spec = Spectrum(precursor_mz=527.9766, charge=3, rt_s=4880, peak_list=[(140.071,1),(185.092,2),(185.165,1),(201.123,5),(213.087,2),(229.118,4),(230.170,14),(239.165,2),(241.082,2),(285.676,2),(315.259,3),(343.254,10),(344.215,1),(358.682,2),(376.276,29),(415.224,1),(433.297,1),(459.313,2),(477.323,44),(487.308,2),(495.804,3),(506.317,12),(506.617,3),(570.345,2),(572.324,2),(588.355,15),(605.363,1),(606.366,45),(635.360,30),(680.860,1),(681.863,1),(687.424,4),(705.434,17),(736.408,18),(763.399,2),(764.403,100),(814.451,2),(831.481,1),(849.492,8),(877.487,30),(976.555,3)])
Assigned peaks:
| m/z | ion |
|---|---|
| 764.403 | b4 |
| 606.366 | y3 |
| 477.323 | y2 |
| 635.360 | b3 |
| 877.487 | b5 |
| 376.276 | y1 |
| 736.408 | a4 |
| 705.434 | y4 |
| 588.355 | y3-H2O |
| 230.170 | cleaved tag |
| 506.317 | b2 |
| 343.254 | b1 |
| 849.492 | a5 |
| 201.123 | internal VE-CO |
| 687.424 | y4-H2O |
| 229.118 | internal VE |
| 315.259 | a1 |
| 976.555 | b6 |
| 239.165 | y2^2 |
| 459.313 | y2-H2O |
| 344.215 | y4-H2O^2 |
Candidate sequences: {"[TMT6plex]-LYEEIVETK[TMT6plex]": 0.99}
Molecular formula: C67[13C]8H122N12[15N]2O22
Share of listed intensity explained: 92%
Bonds covered: 8 of 8
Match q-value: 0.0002
Source protein: Cytochrome P450 9b2 (Cyp9b2, Q9V4I1)
Residues: 330-338
Protein's organism: Drosophila melanogaster
Measured neutral mass: 1580.908 Da
Order taken from the database: none

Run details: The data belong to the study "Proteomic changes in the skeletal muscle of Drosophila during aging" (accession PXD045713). The sample under study is from Drosophila melanogaster. Enzyme used for proteolysis: trypsin. Instrument and fragmentation method: Orbitrap Fusion, HCD.